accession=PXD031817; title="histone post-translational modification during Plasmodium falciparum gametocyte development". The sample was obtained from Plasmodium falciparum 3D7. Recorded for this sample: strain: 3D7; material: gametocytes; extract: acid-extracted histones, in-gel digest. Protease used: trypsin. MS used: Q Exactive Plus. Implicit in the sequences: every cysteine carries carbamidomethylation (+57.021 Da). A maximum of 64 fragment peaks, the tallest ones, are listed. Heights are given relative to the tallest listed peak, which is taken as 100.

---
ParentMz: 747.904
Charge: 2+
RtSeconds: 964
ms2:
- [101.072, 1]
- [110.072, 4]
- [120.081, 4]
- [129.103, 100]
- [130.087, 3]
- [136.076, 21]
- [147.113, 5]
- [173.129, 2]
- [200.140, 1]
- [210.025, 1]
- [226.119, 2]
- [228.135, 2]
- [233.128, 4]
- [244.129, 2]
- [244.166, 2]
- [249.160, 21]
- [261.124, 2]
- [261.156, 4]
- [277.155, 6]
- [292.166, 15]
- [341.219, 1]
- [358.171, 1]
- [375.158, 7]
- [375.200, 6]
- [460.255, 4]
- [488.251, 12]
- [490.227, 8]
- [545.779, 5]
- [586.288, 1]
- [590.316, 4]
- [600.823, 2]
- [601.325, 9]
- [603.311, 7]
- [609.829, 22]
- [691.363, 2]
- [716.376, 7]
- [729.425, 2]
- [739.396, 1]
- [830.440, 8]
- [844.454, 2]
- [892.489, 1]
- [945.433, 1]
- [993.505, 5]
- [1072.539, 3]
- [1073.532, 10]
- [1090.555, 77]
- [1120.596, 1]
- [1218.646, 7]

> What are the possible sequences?
IYKPYNIIDNNK
Estimated confidence: 99%
Not ruled out: -

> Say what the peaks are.
129.103 y1-H2O; 1090.555 y9; 609.829 y10++; 249.160 a2; 136.076 imm Y; 292.166 int(YK); 488.251 y8-H2O++; 1073.532 y9-NH3; 830.440 y7; 490.227 y4; 1218.646 y10; 603.311 y5; 277.155 b2; 375.200 y3; 993.505 y8; 545.779 y9++; 147.113 y1; 233.128 int(PY-CO); 261.156 y2; 1072.539 y9-H2O; 130.087 y1-NH3; 228.135 int(NI); 261.124 int(PY); 244.129 y2-NH3; 691.363 y11++; 600.823 y10-H2O++; 739.396 precursor-NH3++; 892.489 b7; 586.288 y5-NH3; 358.171 y3-NH3; 1120.596 b9; 341.219 int(NII); 200.140 int(NI-CO)

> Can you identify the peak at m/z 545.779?
That's y9++ at m/z 545.779, in other words the last 9 residues (PYNIIDNNK), charge 2+.

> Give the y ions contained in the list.
y1, y2, y3, y4, y5, y7, y8, y9, y10 and y11.

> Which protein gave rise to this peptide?
ATP-dependent 6-phosphofructokinase (PF3D7_1128300, Q8II80), residues 368 to 379.